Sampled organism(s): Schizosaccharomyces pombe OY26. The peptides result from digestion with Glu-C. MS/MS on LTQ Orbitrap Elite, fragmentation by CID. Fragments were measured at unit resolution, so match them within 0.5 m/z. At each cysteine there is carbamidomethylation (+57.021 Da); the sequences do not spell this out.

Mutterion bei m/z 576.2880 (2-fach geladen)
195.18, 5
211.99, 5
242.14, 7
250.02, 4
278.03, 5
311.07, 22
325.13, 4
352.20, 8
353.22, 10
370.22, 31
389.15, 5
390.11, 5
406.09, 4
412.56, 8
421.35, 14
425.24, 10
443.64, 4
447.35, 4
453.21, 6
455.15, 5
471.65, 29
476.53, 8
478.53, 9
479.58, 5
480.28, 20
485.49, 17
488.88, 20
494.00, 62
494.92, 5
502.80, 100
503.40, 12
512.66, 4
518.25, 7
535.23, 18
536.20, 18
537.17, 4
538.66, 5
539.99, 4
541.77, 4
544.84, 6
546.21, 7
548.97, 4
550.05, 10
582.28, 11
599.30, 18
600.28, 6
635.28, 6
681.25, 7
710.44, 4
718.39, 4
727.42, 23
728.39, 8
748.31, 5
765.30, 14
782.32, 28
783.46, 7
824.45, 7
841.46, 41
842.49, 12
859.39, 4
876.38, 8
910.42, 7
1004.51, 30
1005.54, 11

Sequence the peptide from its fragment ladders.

A neutral mass of 1150.561 Da follows from the precursor at m/z 576.2880 with charge 2+.

Stepping through the y ions from the C-terminus, beginning from water plus a proton (19.018):
y2 311.07: +292.05 = maybe E + Y; order not shown
y3 425.24: +114.17 = N
y5 681.25: +256.01 = maybe K/Q + K/Q
y6 782.32: +101.07 = T
y7 910.42: +128.10 = K/Q
MH+ minus the last y ion: 241.15 = maybe K/Q + L/I; order not shown

Reading from the N-terminal end, the b series starts at a proton (1.007):
b2 242.14: +241.13 = maybe K/Q + L/I; order not shown
b3 370.22: +128.08 = K/Q
b5 599.30: +229.08 = maybe D + N, or K/Q + T; order not shown
b6 727.42: +128.12 = K/Q
b7 841.46: +114.04 = N
b8 1004.51: +163.05 = Y
The last b ion falls 129.05 short of MH+ minus water, which corresponds to E

From b 599.30, y 681.25 and the neutral mass: 127.97 = K/Q

Together the steps give [241.13](K/Q)T(K/Q)(K/Q)NYE, with each open stretch written as its mass.

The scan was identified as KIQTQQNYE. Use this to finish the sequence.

- KI: calculated 241.179, observed 241.13
Calculated mass 1150.562 Da; observed 1150.561 Da.

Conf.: near certain
Matched peaks: 311.07 (y2), 425.24 (y3), 681.25 (y5), 782.32 (y6), 910.42 (y7), 242.14 (b2), 370.22 (b3), 599.30 (b5), 727.42 (b6), 841.46 (b7), 421.35 (b7++), 1004.51 (b8), 502.80 (b8++), 535.23 (y4-H2O), 765.30 (y6-NH3), 352.20 (b3-H2O), 353.22 (b3-NH3), 453.21 (b4-H2O), 582.28 (b5-NH3), 710.44 (b6-NH3), 824.45 (b7-NH3), 494.00 (b8-H2O++), 600.28 (b5 isotope), 728.39 (b6 isotope), 783.46 (y6 isotope), 842.49 (b7 isotope), 1005.54 (b8 isotope)